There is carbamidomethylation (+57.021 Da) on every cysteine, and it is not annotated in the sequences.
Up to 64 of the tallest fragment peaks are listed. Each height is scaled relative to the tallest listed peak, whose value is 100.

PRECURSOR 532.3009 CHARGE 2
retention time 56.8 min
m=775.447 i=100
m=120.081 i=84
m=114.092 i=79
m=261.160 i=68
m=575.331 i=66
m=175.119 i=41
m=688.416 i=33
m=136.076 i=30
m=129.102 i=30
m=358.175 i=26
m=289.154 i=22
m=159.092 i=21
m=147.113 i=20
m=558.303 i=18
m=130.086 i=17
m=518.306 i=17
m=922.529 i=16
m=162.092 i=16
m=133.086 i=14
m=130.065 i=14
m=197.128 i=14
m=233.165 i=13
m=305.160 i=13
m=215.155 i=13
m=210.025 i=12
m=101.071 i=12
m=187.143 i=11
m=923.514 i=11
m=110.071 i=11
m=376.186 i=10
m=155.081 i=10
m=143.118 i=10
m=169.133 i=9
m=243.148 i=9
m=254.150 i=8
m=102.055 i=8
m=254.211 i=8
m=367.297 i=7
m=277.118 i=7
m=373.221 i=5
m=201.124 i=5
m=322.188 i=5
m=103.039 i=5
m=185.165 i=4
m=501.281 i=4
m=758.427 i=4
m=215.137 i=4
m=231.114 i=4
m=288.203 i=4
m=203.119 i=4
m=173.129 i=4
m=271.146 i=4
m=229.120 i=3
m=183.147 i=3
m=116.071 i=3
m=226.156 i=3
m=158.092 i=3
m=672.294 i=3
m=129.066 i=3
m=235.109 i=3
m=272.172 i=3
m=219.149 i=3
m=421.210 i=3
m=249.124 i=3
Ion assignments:
y1+: 175.119
y2+: 322.188
y4+: 518.306
y5+: 575.331
y6+: 688.416
y7+: 775.447
b2+: 289.154
b3+: 376.186
y1-NH3+: 158.092
y2-NH3+: 305.160
y4-NH3+: 501.281
y5-NH3+: 558.303
y7-NH3+: 758.427
b2-H2O+: 271.146
b3-H2O+: 358.175
a1+: 114.092
a2+: 261.160
internal GP: 155.081
internal PV-CO: 169.133
internal SI-CO: 173.129
internal PV: 197.128
internal SI: 201.124
internal FS: 235.109
internal GPV: 254.150
immonium F: 120.081
Potential peptides:
#1 (ac)-VFSIGPVFR (almost certain, 99%)
Chemical formula: C52H78N12O12
Theoretical neutral mass: 1062.5862 Da
Backbone bonds with an ion: 6 of 8
Protein: Aspartate--tRNA ligase, cytoplasmic (DARS1, P14868)
Protein positions: 265-273
Order not shown by the fragments: V1-F2, P6-V7

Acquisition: The analysed material came from Homo sapiens. Conditions of this sample: material: ejaculated spermatozoa. Protease: trypsin. How were the ions fragmented? By HCD.